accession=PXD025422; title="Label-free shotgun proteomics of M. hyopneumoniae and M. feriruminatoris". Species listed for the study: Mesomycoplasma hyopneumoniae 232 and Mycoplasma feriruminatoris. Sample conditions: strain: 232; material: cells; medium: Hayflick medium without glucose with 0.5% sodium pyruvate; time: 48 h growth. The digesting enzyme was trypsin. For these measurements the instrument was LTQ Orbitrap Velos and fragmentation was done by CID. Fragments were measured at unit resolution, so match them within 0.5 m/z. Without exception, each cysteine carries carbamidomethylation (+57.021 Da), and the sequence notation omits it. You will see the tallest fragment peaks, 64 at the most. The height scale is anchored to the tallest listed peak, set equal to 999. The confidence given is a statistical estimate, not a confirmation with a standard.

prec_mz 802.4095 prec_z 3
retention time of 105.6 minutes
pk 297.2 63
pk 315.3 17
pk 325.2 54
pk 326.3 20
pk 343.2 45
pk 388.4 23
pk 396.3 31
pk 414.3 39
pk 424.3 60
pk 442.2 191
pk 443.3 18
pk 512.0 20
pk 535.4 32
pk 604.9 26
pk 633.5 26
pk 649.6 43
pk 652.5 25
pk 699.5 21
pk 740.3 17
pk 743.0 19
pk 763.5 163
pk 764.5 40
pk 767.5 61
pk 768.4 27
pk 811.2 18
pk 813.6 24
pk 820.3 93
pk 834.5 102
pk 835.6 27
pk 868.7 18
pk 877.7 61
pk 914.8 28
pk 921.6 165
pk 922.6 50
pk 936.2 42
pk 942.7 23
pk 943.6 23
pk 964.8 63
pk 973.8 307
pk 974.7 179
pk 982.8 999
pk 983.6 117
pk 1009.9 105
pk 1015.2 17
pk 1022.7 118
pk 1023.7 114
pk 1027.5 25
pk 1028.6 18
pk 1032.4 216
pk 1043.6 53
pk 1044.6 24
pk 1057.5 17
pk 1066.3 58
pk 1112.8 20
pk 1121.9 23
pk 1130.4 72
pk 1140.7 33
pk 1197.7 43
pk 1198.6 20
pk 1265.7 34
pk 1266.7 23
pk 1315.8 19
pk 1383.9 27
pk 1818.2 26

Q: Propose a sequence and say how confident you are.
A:
1. EGGVVPLDPYLGWTSANNFLQK - 0.99

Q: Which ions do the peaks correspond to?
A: 343.2 [b(4)], 388.4 [y(3)], 414.3 [a(5)], 424.3 [b(5)-H2O], 442.2 [b(5)], 443.3 [b(5) isotope], 535.4 [y(4)], 604.9 [y(10)++], 633.5 [y(11)++], 649.6 [y(5)], 652.5 [b(7)], 763.5 [y(6)], 764.5 [y(6) isotope], 767.5 [b(8)], 768.4 [b(8) isotope], 820.3 [y(14)++], 834.5 [y(7)], 835.6 [y(7) isotope], 877.7 [y(15)++], 921.6 [y(8)], 922.6 [y(8) isotope], 936.2 [b(18)++], 973.8 [y(17)-H2O++], 982.8 [y(17)++], 1009.9 [b(19)++], 1022.7 [y(9)], 1027.5 [b(10)], 1028.6 [b(10) isotope], 1032.4 [y(18)++], 1066.3 [b(20)++], 1140.7 [b(11)], 1197.7 [b(12)], 1198.6 [b(12) isotope], 1265.7 [y(11)], 1266.7 [y(11) isotope], 1383.9 [b(13)]